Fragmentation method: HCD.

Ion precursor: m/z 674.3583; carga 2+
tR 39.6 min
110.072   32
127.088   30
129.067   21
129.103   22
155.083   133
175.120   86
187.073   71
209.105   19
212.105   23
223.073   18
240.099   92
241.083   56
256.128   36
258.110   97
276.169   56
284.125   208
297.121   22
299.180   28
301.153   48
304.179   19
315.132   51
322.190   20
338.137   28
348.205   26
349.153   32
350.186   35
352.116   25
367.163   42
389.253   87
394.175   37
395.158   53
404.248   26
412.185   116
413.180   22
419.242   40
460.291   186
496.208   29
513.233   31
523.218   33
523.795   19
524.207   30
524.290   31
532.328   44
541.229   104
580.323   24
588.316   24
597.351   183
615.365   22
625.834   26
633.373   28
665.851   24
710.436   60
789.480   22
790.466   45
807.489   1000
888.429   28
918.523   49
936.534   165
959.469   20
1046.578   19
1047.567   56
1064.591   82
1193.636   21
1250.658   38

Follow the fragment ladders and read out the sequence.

Since the precursor at m/z 674.3583 has charge 2+, its neutral mass is 1346.702 Da.

y ions in order from the C-terminus, measured from water plus a proton (19.018):
y1 175.120: +156.102 = R
y2 276.169: +101.049 = T
y3 389.253: +113.084 = L/I
y4 460.291: +71.038 = A
y5 597.351: +137.060 = H
y6 710.436: +113.085 = L/I
y7 807.489: +97.053 = P
y8 936.534: +129.045 = maybe E
y9 1064.591: +128.057 = Q
y10 1193.636: +129.045 = E
y11 1250.658: +57.022 = G
The whole peptide (MH+) lies 97.05 above the last y ion, matching P

The b ladder begins at 1.007 (a proton) and is read from the N-terminus:
b2 155.083: +154.076 = tentatively G + P, order unknown
b3 284.125: +129.042 = E
b4 412.185: +128.060 = Q
b5 541.229: +129.044 = maybe E
b? 888.429: +347.200 = a stretch of undetermined residues
b? 959.469: +71.040 = A
What remains between the final b ion and the whole peptide (MH+, less water)? 370.23 = a stretch of undetermined residues

Combined: PGEQ(129.044 Da)PLHALTR. These steps give only the mass of each gap. Each L may be isoleucine.

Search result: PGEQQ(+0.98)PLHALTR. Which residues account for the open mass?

129.044 = Q(+0.98) (calculated 129.043)
Whole peptide: calculated 1346.694 Da, measured 1346.702.

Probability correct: 0.99
Identified fragments: {"y7": 807.489, "b3": 284.125, "y4": 460.291, "y5": 597.351, "y8": 936.534, "b2": 155.083, "b4": 412.185, "b5": 541.229, "int. EQ": 258.110, "int. EQ-H2O": 240.099, "y3": 389.253, "y1": 175.120, "y9": 1064.591, "int. GE": 187.073, "y6": 710.436, "y9-NH3": 1047.567, "y2": 276.169, "b4-NH3": 395.158, "int. GEQ": 315.132, "y8-H2O": 918.523, "y7-NH3": 790.466, "int. PLHAL": 532.328, "int. PLHA": 419.242, "y11": 1250.658, "b4-H2O": 394.175, "a3": 256.128, "b5-H2O": 523.218, "H immonium": 110.072, "a5": 513.233, "y9-NH3++": 524.290, "b5-NH3": 524.207, "a2": 127.088, "b8": 888.429, "int. PLHALT": 633.373, "y7++": 404.248, "int. PLH": 348.205, "y11++": 625.834, "p-NH3++": 665.851, "y5-NH3": 580.323, "y10-H2O++": 588.316, "int. GEQ-H2O": 297.121, "y7-H2O": 789.480, "y10": 1193.636, "int. LHA": 322.190, "b9": 959.469, "int. HA": 209.105, "y9-H2O++": 523.795, "y9-H2O": 1046.578}